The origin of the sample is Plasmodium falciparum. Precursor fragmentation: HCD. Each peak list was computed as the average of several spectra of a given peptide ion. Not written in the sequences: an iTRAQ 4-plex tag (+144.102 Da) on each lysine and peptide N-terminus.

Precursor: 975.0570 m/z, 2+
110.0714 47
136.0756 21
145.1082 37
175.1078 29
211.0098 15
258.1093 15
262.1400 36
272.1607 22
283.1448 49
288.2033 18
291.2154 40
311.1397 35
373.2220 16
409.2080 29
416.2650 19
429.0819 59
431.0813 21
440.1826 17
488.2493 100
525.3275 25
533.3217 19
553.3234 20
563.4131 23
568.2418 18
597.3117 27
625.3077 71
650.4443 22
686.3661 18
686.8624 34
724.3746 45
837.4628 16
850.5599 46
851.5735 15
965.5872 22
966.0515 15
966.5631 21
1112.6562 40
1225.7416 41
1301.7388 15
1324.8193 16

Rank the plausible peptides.
IDDHVIFDSLSKK, probability 99%

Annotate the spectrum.
110.0714  immonium H
145.1082  cleaved tag
291.2154  y1
373.2220  b2
488.2493  b3
563.4131  y2
597.3117  a4
625.3077  b4
650.4443  y3
724.3746  b5
837.4628  b6
850.5599  y5
851.5735  y5+i
965.5872  y6
966.0515  p-H2O²⁺
966.5631  p-H2O²⁺+i
1112.6562  y7
1225.7416  y8
1324.8193  y9

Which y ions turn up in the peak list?
y1, y2, y3, y5, y6, y7, y8 and y9.

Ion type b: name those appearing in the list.
b2, b3, b4, b5 and b6.